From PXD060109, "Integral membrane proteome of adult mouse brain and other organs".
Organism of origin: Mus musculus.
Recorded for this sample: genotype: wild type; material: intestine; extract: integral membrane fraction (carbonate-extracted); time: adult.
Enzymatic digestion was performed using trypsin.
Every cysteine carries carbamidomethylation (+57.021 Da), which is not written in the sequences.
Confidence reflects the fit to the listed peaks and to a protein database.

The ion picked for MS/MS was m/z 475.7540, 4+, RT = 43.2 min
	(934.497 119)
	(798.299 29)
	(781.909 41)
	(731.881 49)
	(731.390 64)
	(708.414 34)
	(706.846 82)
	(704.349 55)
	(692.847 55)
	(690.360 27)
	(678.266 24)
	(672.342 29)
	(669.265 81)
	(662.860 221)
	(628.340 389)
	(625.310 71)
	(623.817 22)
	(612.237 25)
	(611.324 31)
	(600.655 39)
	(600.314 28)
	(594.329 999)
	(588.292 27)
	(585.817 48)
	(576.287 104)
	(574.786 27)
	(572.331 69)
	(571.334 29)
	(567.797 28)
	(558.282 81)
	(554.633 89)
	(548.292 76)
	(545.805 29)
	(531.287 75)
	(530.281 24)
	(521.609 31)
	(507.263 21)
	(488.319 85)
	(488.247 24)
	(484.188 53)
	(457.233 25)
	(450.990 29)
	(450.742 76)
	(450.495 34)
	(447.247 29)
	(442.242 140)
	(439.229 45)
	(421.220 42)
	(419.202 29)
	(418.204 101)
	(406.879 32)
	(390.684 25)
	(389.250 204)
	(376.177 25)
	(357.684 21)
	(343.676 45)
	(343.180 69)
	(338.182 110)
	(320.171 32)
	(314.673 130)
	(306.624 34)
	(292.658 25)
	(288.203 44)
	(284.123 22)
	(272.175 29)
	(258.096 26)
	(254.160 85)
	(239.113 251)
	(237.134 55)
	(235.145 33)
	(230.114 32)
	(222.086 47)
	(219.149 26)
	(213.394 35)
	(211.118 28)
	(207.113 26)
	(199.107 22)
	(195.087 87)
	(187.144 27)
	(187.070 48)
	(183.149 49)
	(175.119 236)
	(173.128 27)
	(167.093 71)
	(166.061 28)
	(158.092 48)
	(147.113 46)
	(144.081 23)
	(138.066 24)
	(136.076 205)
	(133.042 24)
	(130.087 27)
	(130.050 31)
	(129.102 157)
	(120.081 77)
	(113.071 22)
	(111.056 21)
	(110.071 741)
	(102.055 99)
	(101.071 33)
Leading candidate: THVTHHPRPEGYVTLR, probability 99%
PTMs: none
Elemental formula: C84H130N28O23
Monoisotopic mass: 1898.9864 Da
Precursor mass error: +0.3 ppm
Matched intensity: 61%
Order taken from the database: P9-G11
What each peak is:
y10(2+): 594.329
Imm-H: 110.071
b2: 239.113
y1: 175.119
y11(2+): 662.860
Imm-Y: 136.076
y3: 389.250
y11(3+): 442.242
y8: 934.497
b3: 338.182
b5: 576.287
Imm-E: 102.055
y14(3+): 554.633
int(PR): 254.160
y4: 488.319
b12(2+): 706.846
b5-18: 558.282
a5: 548.292
b11(2+): 625.310
y12(2+): 731.390
int(HV): 237.134
y10-17(2+): 585.817
y1-17: 158.092
int(EG): 187.070
b4: 439.229
y2: 288.203
b4-18: 421.220
y13(2+): 781.909
y15(4+): 450.495
b3-18: 320.171
y13(3+): 521.609
y9(2+): 545.805
a2: 211.118
y15(3+): 600.314
b10-17(2+): 588.292
int(PEG): 284.123
b2-18(2+): 111.056
Probably mixed in: CPPEQGEPLNER (3+), giving y3 418.204, b4 484.188, y4 531.287, y5 628.340, b6 669.265